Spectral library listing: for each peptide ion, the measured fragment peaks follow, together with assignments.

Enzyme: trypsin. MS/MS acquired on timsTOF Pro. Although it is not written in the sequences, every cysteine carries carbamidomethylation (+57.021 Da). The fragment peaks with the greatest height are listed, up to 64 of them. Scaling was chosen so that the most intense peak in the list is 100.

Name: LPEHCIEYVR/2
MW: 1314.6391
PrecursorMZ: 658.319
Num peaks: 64
257.0953 7
267.1124 8
319.2167 6
322.1791 17
350.0940 8
422.7494 11
455.1756 7
456.1256 8
466.2655 9
472.1776 9
488.7258 54 y7++
496.1985 5
527.2897 7
544.2478 9 y8-H2O++
553.7562 9
556.7820 10
558.2434 7
558.2698 14
559.2502 12
566.2787 13
567.2989 7
582.2632 6
592.7737 13 y9-H2O++
601.7791 62 y9++
602.2808 100
602.7719 7
602.7954 10
602.9208 8
614.2540 12
627.2739 11
629.2531 10
637.2693 6 b5
640.8260 9
641.8220 17
649.3137 9 p-H2O++
649.8097 9 p-NH3++
660.3513 7
664.2183 6
679.3673 48 y5
681.3973 12
690.3708 5
714.2376 8
766.3066 8 internal PEHCIE
769.2680 8
813.3144 6
824.3058 5
839.4043 64 y6
879.3849 7 b7
903.4307 5
930.3806 10
943.3898 7
976.4371 5
976.4564 30 y7
976.4870 8
989.3447 8
999.5159 6
1088.5081 6
1105.4994 28 y8
1106.4806 9
1110.9795 12
1132.5153 9
1177.4492 8
1202.5469 6 y9
1204.5613 7
Probability: 0.99

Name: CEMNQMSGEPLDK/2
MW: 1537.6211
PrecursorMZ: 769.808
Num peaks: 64
263.0738 8
290.0784 33 b2
374.7089 9
385.1088 11
421.1159 24 b3
454.2560 13 y4-H2O
472.2724 100 y4
487.1730 9
508.1663 11
513.1624 9
516.1624 8
519.7834 35
535.1566 25 b4
549.2175 8
552.1281 9
560.7450 9
569.2915 11
574.6783 8
585.1142 8
585.3350 9
601.3143 24 y5
609.2433 9
616.7631 8 y11-NH3++
630.2598 16
630.7604 16
646.1873 18 b5-NH3
658.3324 36 y6
663.2176 35 b5
696.2492 11
697.2559 11
708.2518 13
734.2980 11
743.7806 9
745.3663 94 y7
746.8041 9
748.3612 11
753.7996 9
756.8044 14
760.8074 28 p-H2O++
761.2615 9
761.3007 34 p-NH3++
762.2999 46
762.7675 19
763.2842 27
766.2578 8
771.7672 12
777.2168 9
794.2318 12
794.2678 8
796.2609 8
864.2526 15 b7-NH3
876.4034 71 y8
941.4982 12
943.2867 8
973.3169 9
987.4406 12 y9-NH3
1005.4641 20
1022.3184 9
1038.5402 8
1038.5651 39
1050.3215 13 b9-NH3
1069.3417 8
1118.5079 40 y10
1249.5427 22 y11
Probability: 0.99

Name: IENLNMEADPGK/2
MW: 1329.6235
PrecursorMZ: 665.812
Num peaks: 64
243.1308 26 b2
268.1040 15
268.1406 17
301.1855 100 y3
327.2005 16
342.1732 15 internal NLN
357.1736 84 b3
420.7184 16
426.1014 16
448.1583 29
470.2532 38 b4
473.2076 14
474.2805 15
481.2083 15
487.2410 41 y5
518.2484 14
534.7480 23
538.7726 16
540.2584 14
543.2580 18
561.1924 36
567.2698 16 b5-NH3
584.2472 18
598.2733 33 y6-H2O
600.7576 36 y11-NH3++
602.2495 26
616.2866 51 y6
616.3036 16
622.2023 16
622.2819 15
626.2755 15
627.2539 16
635.7561 15
644.7813 16
648.2735 16
656.7939 22 p-H2O++
657.7993 35
660.6874 15
674.2812 20
691.3855 14
715.3414 22 b6
715.8713 18
727.2089 15
731.2964 22
747.3286 98 y7
781.3848 19
788.3160 21
812.4276 21
814.3292 15
840.4217 45
844.3642 25 b7
857.4188 16
861.3607 73 y8
861.9790 15
862.3725 80
911.2773 18
939.4863 37
939.5134 16
974.4344 17 y9
975.4625 16
976.4438 27
1012.4376 21 b9-H2O
1030.4337 18 b9
1088.4944 69 y10
Probability: 0.99